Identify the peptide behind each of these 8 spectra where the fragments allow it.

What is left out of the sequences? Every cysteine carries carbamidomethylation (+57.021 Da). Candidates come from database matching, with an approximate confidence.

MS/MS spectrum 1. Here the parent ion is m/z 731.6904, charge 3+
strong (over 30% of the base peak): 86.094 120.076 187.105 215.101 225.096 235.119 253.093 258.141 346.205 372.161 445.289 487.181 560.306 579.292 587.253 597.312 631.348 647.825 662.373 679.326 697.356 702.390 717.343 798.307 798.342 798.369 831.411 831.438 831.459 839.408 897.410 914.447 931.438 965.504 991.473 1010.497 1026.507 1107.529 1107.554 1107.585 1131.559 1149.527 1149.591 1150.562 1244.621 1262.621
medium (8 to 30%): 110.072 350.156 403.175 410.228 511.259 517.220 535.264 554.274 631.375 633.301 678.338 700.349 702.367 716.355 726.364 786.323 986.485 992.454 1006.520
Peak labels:
- y3 +AQK, 346.205
- y5 +DV, 560.306
- y6 +A, 631.348
- y7 +A, 702.367
- y8 +E, 831.411
- y11 +GTC, 1149.527
- y12 +I, 1262.621
- b2 +DV, 215.101
- b7, 717.343
- b9 +DV, 931.438
- y2-NH3, 258.141
- b5-H2O, 511.259
- b10-H2O, 1026.507
- a2, 187.105
- imm L/I, 86.094
Sequence: DVISNTSDVIGTCEAADVAQK - fairly confident

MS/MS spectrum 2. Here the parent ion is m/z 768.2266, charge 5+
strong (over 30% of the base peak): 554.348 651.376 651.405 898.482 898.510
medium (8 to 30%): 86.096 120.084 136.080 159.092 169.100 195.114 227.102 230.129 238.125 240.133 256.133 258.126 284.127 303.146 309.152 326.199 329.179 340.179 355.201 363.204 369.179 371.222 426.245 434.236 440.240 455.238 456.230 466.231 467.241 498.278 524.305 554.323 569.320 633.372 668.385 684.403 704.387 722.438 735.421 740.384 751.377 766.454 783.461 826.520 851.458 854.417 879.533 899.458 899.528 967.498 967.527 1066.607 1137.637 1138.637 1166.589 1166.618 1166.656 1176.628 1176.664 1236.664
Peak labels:
- y6, 554.323
- y7 +P, 651.376
- y7²⁺, 326.199
- y13, 1176.628
- y38⁵⁺, 704.387
- b7, 783.461
- b8 +D, 898.482
- b9²⁺ +P, 498.278
- b12 +AAV, 1236.664
- b2-NH3, 303.146
- PAA internal, 240.133
- SIQ internal, 329.179
- APPP internal, 363.204
- PGVD internal, 369.179
- PPPAA internal, 434.236
- PPGVD internal, 466.231
- imm L/I, 86.096
Sequence: YRLPPGVDPAAVTSALSPEGVLSIQAAPASAQAPPPAAAK - tentative

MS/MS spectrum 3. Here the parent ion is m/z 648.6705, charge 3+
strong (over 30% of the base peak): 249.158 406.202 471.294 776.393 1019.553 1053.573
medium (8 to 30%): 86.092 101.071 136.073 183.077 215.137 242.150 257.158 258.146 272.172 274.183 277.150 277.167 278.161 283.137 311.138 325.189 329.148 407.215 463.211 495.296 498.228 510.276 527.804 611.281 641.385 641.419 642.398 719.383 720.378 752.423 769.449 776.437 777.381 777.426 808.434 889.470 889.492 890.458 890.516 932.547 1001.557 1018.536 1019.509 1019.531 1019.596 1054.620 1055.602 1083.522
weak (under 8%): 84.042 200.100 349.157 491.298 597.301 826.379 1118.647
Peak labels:
- y4, 471.294
- y7 +QGL, 769.449
- y9 +SY, 1019.553
- y9²⁺, 510.276
- y15²⁺, 808.434
- b3 +EAQ, 329.148
- b6 +PGQ, 611.281
- b8 +SQ, 826.379
- y2-NH3, 258.146
- y7-NH3, 752.423
- y9-H2O, 1001.557
- b2-H2O, 183.077
- b3-H2O, 311.138
- PVQ internal, 325.189
- PGQSQV internal, 597.301
- imm Q, 101.071
Sequence: EAQPGQSQVSYQGLPVQK - fairly confident

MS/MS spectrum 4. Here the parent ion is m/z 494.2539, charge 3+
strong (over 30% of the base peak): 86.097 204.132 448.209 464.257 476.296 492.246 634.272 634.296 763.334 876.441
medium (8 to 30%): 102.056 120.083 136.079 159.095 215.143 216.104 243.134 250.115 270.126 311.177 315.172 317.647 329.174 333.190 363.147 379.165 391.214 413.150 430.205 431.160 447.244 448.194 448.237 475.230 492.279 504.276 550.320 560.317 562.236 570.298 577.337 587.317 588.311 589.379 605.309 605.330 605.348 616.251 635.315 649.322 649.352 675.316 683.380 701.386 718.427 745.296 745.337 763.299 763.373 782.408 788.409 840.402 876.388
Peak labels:
- y2 +GK, 204.132
- y4 +DE, 448.209
- y5 +W, 634.272
- y5²⁺, 317.647
- y6 +E, 763.334
- b2 +IT, 215.143
- b4 +NY, 492.246
- b5 +L, 605.330
- b6 +L, 718.427
- y3-H2O, 315.172
- y7-NH3²⁺, 430.205
- y11-H2O²⁺, 675.316
- b3-H2O, 311.177
- b4-NH3, 475.230
- b5-H2O, 587.317
- b5-NH3, 588.311
- b6-NH3, 701.386
- a4, 464.257
- a5, 577.337
- TNY internal, 379.165
- EWD-H2O internal, 413.150
- EWD internal, 431.160
- imm L/I, 86.097
- imm E, 102.056
- imm Y, 136.079
- imm W, 159.095
Sequence: ITNYLLEWDEGK - confident

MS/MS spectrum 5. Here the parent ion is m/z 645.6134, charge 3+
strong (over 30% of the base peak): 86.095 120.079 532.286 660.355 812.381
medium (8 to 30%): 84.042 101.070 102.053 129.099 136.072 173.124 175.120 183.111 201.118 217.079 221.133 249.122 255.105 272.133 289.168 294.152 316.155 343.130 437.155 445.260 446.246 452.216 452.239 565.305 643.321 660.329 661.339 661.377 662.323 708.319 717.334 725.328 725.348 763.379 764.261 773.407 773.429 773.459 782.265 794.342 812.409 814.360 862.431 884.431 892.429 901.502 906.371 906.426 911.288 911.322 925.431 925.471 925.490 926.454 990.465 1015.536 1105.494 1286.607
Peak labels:
- y1 +R, 175.120
- y2 +N, 289.168
- y3 +Y, 452.239
- y4 +L, 565.305
- y5 +C, 725.348
- y6 +S, 812.381
- y7 +L, 925.471
- b3 +FEC, 437.155
- b6 +SEE, 782.265
- b7 +E, 911.322
- y2-NH3, 272.133
- y5-NH3, 708.319
- b6-H2O, 764.261
- a2, 249.122
- imm L/I, 86.095
- imm F, 120.079
Sequence: FECSEEEVLSCLYNR - confident

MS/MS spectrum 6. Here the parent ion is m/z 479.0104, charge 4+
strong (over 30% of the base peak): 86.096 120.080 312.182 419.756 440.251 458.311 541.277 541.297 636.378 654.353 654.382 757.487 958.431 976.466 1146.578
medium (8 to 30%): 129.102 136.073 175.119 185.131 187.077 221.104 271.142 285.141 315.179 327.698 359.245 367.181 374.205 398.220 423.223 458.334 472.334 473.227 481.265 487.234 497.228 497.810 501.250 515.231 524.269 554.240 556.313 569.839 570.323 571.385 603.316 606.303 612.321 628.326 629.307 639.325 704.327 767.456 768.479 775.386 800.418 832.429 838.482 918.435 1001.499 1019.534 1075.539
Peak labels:
- y1 +R, 175.119
- y2 +H, 312.182
- y5 +TGA, 541.277
- y5²⁺, 271.142
- y6 +L, 654.382
- y7 +I, 767.456
- y8 +A, 838.482
- y8²⁺, 419.756
- b3 +IFH, 398.220
- b5 +TE, 628.326
- b6 +F, 775.386
- b9 +GSG, 976.466
- b10 +V, 1075.539
- b11 +A, 1146.578
- y5-NH3, 524.269
- b4-H2O, 481.265
- b9-H2O, 958.431
- FHTE internal, 515.231
- imm L/I, 86.096
- imm F, 120.080
Sequence: IFHTEFGSGVAILTGAHR - fairly confident

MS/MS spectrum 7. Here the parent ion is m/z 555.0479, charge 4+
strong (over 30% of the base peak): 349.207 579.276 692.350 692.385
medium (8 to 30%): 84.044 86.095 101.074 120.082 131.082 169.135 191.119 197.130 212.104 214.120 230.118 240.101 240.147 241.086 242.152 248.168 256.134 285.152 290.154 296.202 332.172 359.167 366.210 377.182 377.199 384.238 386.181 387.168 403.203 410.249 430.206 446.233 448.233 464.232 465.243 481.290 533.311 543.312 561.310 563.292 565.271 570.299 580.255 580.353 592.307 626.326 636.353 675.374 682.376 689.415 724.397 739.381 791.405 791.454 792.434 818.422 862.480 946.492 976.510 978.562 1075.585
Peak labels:
- y3 +TTK, 349.207
- y4 +D, 464.232
- y5 +D, 579.276
- y6 +I, 692.350
- y7 +V, 791.405
- y9 +NA, 976.510
- y10 +V, 1075.585
- y12²⁺ +PV, 636.353
- b3 +ASA, 230.118
- b4 +F, 377.182
- b6 +AL, 561.310
- b8 +QE, 818.422
- y4-H2O, 446.233
- b3-H2O, 212.104
- b4-H2O, 359.167
- b5-H2O, 430.206
- a2, 131.082
- a6, 533.311
- AFA internal, 290.154
- PVVNAV internal, 580.353
- imm E-H2O, 84.044
- imm L/I, 86.095
- imm F, 120.082
Sequence: ASAFALQEQPVVNAVIDDTTK - fairly confident

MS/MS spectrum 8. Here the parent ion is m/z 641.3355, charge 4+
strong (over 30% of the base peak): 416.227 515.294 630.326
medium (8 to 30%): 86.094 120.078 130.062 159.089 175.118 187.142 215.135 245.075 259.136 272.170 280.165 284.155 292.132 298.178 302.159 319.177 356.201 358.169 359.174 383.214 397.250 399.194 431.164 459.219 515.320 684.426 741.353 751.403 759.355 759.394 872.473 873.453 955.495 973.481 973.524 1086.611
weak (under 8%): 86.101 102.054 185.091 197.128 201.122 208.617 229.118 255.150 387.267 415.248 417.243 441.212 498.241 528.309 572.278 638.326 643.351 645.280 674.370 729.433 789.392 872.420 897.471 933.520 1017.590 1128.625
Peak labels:
- y1 +R, 175.118
- y3 +SG, 319.177
- y4 +P, 416.227
- y4²⁺, 208.617
- y5 +V, 515.294
- y6 +D, 630.326
- y7 +E, 759.355
- y9 +TL, 973.481
- b2 +LT, 215.135
- b4 +TV, 415.248
- b9, 933.520
- y4-NH3, 399.194
- y7-H2O, 741.353
- y9-H2O, 955.495
- b2-H2O, 197.128
- b3-H2O, 298.178
- b4-H2O, 397.250
- a2, 187.142
- PS internal, 185.091
- TV internal, 201.122
- LD internal, 229.118
- DE internal, 245.075
- imm L/I, 86.094
- imm E, 102.054
- imm F, 120.078
- imm W, 159.089
Sequence: LTTVLNSGFLDEWLTLEDVPSGR - fairly confident

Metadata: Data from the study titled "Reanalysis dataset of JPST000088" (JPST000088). The sample comes from Homo sapiens. Human dermal fibroblast proteome digested, analysed without prefractionation on a two-meter-long monolithic silica C18 capillary column coupled to a TripleTOF 5600; searched with ProteinPilot, X!Tandem and Comet at 1% FDR. The digest was prepared with trypsin. Instrument used: TripleTOF 5600.